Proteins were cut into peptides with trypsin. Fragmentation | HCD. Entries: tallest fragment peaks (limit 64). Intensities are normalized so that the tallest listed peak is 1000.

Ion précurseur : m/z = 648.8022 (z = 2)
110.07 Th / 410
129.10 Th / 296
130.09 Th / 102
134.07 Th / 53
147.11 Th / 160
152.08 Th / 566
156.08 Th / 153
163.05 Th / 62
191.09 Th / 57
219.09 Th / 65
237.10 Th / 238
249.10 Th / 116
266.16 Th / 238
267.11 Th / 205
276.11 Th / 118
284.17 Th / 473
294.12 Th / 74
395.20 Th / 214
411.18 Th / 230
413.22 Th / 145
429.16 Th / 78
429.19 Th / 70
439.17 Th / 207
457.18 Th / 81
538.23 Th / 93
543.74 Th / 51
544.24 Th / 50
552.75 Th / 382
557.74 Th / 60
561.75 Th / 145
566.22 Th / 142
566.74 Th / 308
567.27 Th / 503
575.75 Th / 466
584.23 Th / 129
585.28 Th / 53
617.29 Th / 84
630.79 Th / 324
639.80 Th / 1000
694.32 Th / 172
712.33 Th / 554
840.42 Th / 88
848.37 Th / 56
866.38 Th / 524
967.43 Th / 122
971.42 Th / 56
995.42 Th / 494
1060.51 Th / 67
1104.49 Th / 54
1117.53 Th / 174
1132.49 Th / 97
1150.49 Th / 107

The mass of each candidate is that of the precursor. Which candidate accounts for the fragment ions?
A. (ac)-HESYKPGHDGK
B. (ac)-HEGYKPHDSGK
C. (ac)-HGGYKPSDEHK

C
The matched b and y ions number 4 for A, 4 for B and 13 for C.

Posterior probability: 0.99
Annotation: 147.11 -> y1, 284.17 -> y2, 413.22 -> y3, 712.33 -> y6, 840.42 -> y7, 1060.51 -> y9, 1117.53 -> y10, 237.10 -> b2, 294.12 -> b3, 457.18 -> b4, 585.28 -> b5, 1150.49 -> b10, 575.75 -> b10²⁺, 129.10 -> y1-H2O, 130.09 -> y1-NH3, 266.16 -> y2-H2O, 395.20 -> y3-H2O, 694.32 -> y6-H2O, 219.09 -> b2-H2O, 276.11 -> b3-H2O, 439.17 -> b4-H2O, 567.27 -> b5-H2O, 866.38 -> b8-H2O, 995.42 -> b9-H2O, 1132.49 -> b10-H2O, 566.74 -> b10-H2O²⁺, 152.08 -> a1, 429.19 -> a4, 639.80 -> parent-H2O²⁺, 249.10 -> internal EH-H2O, 267.11 -> internal EH, 429.16 -> internal PSDE, 566.22 -> internal PSDEH, 110.07 -> H immonium